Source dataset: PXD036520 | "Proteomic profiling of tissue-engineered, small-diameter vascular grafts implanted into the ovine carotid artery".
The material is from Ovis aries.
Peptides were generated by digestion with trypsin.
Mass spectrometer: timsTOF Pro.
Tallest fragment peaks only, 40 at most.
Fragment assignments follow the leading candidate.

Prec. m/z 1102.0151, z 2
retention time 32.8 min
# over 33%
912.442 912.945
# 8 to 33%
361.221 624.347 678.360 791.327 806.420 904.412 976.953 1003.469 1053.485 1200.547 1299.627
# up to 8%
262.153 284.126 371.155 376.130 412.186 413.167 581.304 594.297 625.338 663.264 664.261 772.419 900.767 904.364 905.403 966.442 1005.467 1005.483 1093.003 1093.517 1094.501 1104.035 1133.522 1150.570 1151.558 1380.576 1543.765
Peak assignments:
* 262.153 = y(2)
* 361.221 = y(3)
* 581.304 = y(5)
* 678.360 = y(6)
* 806.420 = y(7)
* 966.442 = y(8)
* 1053.485 = y(9)
* 1200.547 = y(10)
* 1299.627 = y(11)
* 912.442 = y(16)++
* 976.953 = y(17)++
* 663.264 = b(6)
* 791.327 = b(7)
* 904.412 = b(8)
* 1003.469 = b(9)
* 1133.522 = b(10)-NH3
* 1380.576 = b(12)-NH3
* 1093.003 = prec-H2O++
* 1093.517 = prec-NH3++
* 284.126 = int. EPG
* 376.130 = int. SC(+57.02)Q
* 412.186 = int. PGEQ
* 413.167 = int. EPGE
* 912.945 = y(16)++ isotope
ID: SYEPGEQIVFSC(+57.02)QPGYVSR - secure
Theoretical neutral mass: 2202.0052 Da | Precursor mass error: +4.8 ppm | Matched intensity: 83% | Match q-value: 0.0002 | Residues whose order the peaks leave open: S1-Y2, P4-E6, G15-Y16, S18-R19